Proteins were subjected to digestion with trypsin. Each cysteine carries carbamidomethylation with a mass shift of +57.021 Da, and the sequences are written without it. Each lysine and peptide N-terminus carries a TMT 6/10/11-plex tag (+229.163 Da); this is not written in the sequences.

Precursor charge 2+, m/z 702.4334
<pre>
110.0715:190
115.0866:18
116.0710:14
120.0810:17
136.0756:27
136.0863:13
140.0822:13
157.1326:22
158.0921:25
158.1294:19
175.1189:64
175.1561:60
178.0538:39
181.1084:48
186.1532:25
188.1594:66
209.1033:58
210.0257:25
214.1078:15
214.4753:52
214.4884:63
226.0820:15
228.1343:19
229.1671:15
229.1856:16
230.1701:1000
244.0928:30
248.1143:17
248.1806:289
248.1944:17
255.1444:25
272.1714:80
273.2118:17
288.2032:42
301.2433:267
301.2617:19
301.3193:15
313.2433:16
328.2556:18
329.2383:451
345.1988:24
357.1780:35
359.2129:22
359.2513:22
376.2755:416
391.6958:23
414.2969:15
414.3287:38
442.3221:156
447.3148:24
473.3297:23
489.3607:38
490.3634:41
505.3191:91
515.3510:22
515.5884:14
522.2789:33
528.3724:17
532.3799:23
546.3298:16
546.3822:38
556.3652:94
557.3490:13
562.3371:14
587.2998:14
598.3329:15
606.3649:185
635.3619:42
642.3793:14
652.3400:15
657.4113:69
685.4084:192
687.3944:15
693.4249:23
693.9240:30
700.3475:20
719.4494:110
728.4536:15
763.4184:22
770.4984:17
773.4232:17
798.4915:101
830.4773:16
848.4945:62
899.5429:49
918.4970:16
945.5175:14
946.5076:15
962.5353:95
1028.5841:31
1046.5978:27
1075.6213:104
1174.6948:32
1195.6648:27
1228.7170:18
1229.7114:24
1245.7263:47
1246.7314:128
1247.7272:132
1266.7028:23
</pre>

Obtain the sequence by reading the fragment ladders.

The precursor m/z of 702.4334 at charge 2+ translates to a neutral mass of 1402.852 Da.

y series read C-terminus first; origin at water plus a proton (19.018):
y1 376.2755: +357.2577 = K(+229.16)
y2 505.3191: +129.0436 = E
y3 606.3649: +101.0458 = T
y4 719.4494: +113.0845 = L/I
y5 848.4945: +129.0451 = E
y6 962.5353: +114.0408 = N
y7 1075.6213: +113.0860 = L/I
From the last y ion to the intact peptide (MH+): 328.24 = V with the terminal +229.16

In the b series, reading runs from the N-terminus and begins at a proton (1.007):
b1 329.2383: +328.2310 = V with the terminal +229.16
b2 442.3221: +113.0838 = L/I
b3 556.3652: +114.0431 = N
b4 685.4084: +129.0432 = E
b5 798.4915: +113.0831 = L/I
b6 899.5429: +101.0514 = T
b7 1028.5841: +129.0412 = E
Mass difference, last b ion to MH+ minus H2O: 357.26 = K(+229.16)

The matching peptide is VINELTEK; 1402.844 Da is its calculated mass. The ladders do not distinguish L from I.

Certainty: 90%
Explained peaks:
intact tag	230.1701
b1	329.2383
y1	376.2755
a1	301.2433
b4	685.4084
y3	606.3649
b2	442.3221
y4	719.4494
y7	1075.6213
b5	798.4915
y6	962.5353
b3	556.3652
y2	505.3191
a4	657.4113
y5	848.4945
b6	899.5429
a2	414.3287
internal INE	357.1780
b7	1028.5841
internal NE	244.0928
prec-H2O++ isotope	693.9240
prec-H2O++	693.4249
y1-NH3	359.2513
internal IN	228.1343
a3	528.3724
a5	770.4984
y5-H2O	830.4773
internal NE-H2O	226.0820
y6-NH3	945.5175